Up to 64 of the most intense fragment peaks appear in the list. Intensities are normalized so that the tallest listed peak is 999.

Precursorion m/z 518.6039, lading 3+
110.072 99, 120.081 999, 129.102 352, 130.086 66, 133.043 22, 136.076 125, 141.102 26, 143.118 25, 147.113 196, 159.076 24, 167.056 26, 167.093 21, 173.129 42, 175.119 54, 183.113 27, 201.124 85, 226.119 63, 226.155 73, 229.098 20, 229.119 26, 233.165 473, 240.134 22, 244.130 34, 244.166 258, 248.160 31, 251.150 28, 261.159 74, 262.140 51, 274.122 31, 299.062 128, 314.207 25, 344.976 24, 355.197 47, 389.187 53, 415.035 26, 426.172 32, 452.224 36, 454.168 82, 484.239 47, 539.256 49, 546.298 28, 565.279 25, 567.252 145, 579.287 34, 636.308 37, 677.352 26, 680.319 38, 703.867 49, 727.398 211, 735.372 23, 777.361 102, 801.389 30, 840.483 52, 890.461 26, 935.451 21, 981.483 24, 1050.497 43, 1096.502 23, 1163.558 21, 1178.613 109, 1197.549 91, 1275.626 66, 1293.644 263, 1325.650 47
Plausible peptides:
1. FLDSGGHLPKEEPK: 99%
Molecular formula: C70H108N18O22; Calculated monoisotopic mass: 1552.7886 Da; Precursor mass error: +0.8 ppm; Explained intensity: 66%; Cleavages seen: 8 of 13; Protein match: Protein disulfide-isomerase A2 (Pdia2, D3Z6P0); Protein's organism: Mus musculus
Annotation: 147.113 -> y1+, 244.166 -> y2+, 727.398 -> y6+, 840.483 -> y7+, 546.298 -> y10++, 1178.613 -> y11+, 1293.644 -> y12+, 703.867 -> y13++, 261.159 -> b2+, 129.102 -> y1-H2O+, 130.086 -> y1-NH3+, 226.155 -> y2-H2O+, 355.197 -> y3-H2O+, 484.239 -> y4-H2O+, 1275.626 -> y12-H2O+, 233.165 -> a2+, 201.124 -> LD-CO internal, 229.119 -> LD internal, 251.150 -> HL internal, 110.072 -> Imm-H, 120.081 -> Imm-F

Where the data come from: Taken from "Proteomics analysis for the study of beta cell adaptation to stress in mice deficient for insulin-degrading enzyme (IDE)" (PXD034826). The sample under study is from Mus musculus. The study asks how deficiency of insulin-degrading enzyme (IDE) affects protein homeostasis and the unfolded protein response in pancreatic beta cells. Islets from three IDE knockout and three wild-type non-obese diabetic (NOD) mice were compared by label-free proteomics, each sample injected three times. Conditions of this sample: strain: NOD; material: pancreatic islets. Digestion was done with trypsin. Data were collected on timsTOF. Fragment m/z values are singly charged equivalents where a charge could be assigned, and as recorded otherwise.